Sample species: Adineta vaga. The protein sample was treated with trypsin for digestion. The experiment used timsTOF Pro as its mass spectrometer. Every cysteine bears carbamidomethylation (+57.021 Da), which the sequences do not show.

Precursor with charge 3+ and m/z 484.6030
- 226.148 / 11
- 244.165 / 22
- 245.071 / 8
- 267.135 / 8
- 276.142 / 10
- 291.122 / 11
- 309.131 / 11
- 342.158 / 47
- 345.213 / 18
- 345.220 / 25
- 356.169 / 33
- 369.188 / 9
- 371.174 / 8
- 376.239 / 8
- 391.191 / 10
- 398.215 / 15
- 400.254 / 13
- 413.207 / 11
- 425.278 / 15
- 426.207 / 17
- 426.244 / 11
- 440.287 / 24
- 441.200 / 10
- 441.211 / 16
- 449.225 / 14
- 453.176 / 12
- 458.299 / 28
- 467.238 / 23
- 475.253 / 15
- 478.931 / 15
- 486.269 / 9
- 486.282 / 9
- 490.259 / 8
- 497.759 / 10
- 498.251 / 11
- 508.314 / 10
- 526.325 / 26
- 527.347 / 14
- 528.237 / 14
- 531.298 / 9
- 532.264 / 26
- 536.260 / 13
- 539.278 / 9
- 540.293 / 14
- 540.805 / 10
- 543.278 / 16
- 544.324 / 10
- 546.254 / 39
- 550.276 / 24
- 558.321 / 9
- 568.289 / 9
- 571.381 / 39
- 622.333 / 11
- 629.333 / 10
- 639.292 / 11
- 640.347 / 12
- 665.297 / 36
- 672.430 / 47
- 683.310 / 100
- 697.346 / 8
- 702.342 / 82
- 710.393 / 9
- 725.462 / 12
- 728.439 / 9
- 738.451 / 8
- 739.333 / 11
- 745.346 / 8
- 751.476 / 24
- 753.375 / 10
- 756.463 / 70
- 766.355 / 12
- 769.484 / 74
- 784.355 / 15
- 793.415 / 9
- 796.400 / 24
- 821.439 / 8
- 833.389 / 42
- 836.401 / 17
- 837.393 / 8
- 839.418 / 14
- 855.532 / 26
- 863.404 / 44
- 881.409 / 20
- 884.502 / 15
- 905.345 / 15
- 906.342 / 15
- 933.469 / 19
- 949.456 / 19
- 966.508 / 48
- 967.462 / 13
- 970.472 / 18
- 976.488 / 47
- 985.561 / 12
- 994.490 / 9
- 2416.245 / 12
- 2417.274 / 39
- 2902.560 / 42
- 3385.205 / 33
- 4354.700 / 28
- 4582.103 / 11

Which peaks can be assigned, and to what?
244.165 y2, 345.213 y3, 458.299 y4, 571.381 y5, 672.430 y6, 769.484 y7, 884.502 y8, 985.561 y9, 467.238 b4, 568.289 b5, 683.310 b6, 342.158 b6^2, 881.409 b8, 441.211 b8^2, 994.490 b9, 497.759 b9^2, 440.287 y4-18, 751.476 y7-18, 376.239 y7-18^2, 449.225 b4-18, 550.276 b5-18, 665.297 b6-18, 863.404 b8-18, 976.488 b9-18, 540.293 a5, 478.931 p-17^3, 425.278 PTIL internal, 526.325 PTILT internal

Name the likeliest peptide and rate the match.
#1 HSNKTDPTILTPK | 99%